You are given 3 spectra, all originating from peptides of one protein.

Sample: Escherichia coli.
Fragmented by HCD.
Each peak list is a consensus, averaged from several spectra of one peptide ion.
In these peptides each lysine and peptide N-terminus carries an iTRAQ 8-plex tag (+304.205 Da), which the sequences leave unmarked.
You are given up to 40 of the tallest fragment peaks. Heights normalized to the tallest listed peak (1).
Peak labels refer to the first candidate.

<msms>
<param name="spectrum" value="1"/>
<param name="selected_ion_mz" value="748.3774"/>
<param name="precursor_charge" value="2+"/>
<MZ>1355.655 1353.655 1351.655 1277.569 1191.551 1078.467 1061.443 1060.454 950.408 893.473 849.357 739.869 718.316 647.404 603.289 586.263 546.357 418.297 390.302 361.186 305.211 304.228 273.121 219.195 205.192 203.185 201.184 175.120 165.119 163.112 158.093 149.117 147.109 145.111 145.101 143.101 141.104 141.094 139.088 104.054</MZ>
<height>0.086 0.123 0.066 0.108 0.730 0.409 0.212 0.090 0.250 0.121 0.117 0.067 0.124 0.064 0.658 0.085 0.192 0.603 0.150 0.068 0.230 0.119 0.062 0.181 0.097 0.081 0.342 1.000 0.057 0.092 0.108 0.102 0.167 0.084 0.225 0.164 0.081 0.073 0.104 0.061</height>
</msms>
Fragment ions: y1 +R = 175.120; y3 +AD = 361.186; y5 +NQ = 603.289; y6 +D = 718.316; y7 +M = 849.357; y8 +T = 950.408; y9 +Q = 1078.467; b1 +I = 418.297; b2 +Q = 546.357; b3 +T = 647.404; b5 +MD = 893.473; y1-NH3 = 158.093; y2-NH3 = 273.121; y5-NH3 = 586.263; y9-H2O = 1060.454; y9-NH3 = 1061.443; a1 = 390.302; prec-NH3^2 = 739.869; imm(M) = 104.054; cleaved tag = 305.211
Best candidate: IQTMDNQADR, probability 0.99

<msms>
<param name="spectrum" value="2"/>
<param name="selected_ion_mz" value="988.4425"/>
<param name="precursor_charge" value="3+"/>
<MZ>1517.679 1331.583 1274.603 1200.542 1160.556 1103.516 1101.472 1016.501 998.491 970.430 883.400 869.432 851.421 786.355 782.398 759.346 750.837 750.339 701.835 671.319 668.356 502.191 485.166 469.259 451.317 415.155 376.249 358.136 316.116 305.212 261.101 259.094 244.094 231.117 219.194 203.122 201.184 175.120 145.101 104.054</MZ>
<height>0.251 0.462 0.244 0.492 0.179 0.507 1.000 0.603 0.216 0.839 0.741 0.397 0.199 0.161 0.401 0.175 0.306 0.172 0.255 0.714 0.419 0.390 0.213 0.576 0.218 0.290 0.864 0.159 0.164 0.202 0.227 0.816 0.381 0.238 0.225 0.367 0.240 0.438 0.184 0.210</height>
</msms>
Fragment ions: y1 +R = 175.120; y3 +FF = 469.259; y5 +SD = 671.319; y6 +D = 786.355; y7 +P = 883.400; y8 +S = 970.430; y9 +M = 1101.472; y10 +V = 1200.542; b1 +A = 376.249; b3 +YE = 668.356; b4 +N = 782.398; b5 +S = 869.432; b6 +F = 1016.501; b8 +SG = 1160.556; b9 +N = 1274.603; b11 +QD = 1517.679; b5-H2O = 851.421; b6-H2O = 998.491; internal VM-CO = 203.122; internal VM = 231.117; internal EN = 244.094; internal NQD = 358.136; internal GNQD = 415.155; imm(M) = 104.054; cleaved tag = 305.212
Best candidate: AYENSFSGNQDVM(ox)VMSPDSDFFR, probability 0.99

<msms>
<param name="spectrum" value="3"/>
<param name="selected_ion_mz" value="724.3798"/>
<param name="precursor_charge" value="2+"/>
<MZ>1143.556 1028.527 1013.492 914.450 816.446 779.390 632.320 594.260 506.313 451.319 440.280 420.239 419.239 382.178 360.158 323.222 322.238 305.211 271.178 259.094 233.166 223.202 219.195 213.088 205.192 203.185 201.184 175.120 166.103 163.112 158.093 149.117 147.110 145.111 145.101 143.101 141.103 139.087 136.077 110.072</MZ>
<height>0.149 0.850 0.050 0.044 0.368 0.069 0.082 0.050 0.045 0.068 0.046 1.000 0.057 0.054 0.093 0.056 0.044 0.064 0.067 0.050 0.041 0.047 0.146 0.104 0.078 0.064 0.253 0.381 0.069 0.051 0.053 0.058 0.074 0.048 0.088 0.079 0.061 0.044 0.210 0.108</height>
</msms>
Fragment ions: y1 +R = 175.120; y4 +AFI = 506.313; y6 +FY = 816.446; y8 +PD = 1028.527; b1 +D = 420.239; b3 +PD = 632.320; b4 +F = 779.390; b6 +YA = 1013.492; y1-NH3 = 158.093; y2-NH3 = 271.178; y7-NH3 = 914.450; internal PD = 213.088; internal PDF = 360.158; internal FYA = 382.178; internal PDFYA = 594.260; imm(Y) = 136.077; cleaved tag = 305.211
Best candidate: DPDFYAFIR, probability 0.99

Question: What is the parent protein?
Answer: Modulator of FtsH protease HflC (hflC, P0ABC3).

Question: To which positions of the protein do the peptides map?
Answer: IQTMDNQADR (69-78), DPDFYAFIR (290-298), AYENSFSGNQDVMVMSPDSDFFR (302-324).

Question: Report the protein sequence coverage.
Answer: Of the 334 residues in the protein, the peptides cover 42, or 13%.